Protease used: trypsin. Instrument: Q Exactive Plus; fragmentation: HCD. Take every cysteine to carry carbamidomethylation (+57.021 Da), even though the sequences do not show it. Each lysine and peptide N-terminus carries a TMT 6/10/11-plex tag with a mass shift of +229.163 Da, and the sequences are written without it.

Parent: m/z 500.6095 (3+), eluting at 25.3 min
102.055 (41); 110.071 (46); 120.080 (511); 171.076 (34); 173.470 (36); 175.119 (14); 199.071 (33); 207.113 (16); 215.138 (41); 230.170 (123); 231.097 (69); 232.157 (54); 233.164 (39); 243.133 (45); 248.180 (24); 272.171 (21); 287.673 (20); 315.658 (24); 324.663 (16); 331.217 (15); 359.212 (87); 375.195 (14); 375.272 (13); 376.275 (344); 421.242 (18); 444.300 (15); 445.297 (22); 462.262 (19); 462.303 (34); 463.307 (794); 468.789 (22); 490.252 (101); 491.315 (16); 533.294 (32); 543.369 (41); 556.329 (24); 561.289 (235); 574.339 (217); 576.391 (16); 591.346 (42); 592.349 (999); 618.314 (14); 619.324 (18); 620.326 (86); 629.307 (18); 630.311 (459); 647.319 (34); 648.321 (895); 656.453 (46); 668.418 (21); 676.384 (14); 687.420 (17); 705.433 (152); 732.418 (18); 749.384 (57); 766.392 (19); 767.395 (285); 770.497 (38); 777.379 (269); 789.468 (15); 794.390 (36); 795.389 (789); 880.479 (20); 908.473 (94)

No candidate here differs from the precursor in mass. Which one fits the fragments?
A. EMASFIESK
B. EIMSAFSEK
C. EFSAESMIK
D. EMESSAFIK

Answer: A
Matching the b and y ions to the spectrum gives 11 for A, 4 for B, 2 for C and 3 for D.

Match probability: 0.99
Peak identities: 376.275 y1, 463.307 y2, 232.157 y2^2+, 592.349 y3, 705.433 y4, 359.212 b1, 490.252 b2, 561.289 b3, 648.321 b4, 795.389 b5, 908.473 b6, 445.297 y2-H2O, 574.339 y3-H2O, 287.673 y3-H2O^2+, 687.420 y4-H2O, 630.311 b4-H2O, 777.379 b5-H2O, 331.217 a1, 462.262 a2, 533.294 a3, 620.326 a4, 767.395 a5, 880.479 a6, 215.138 IE-CO internal, 243.133 IE internal, 102.055 E immonium, 120.080 F immonium, 230.170 intact tag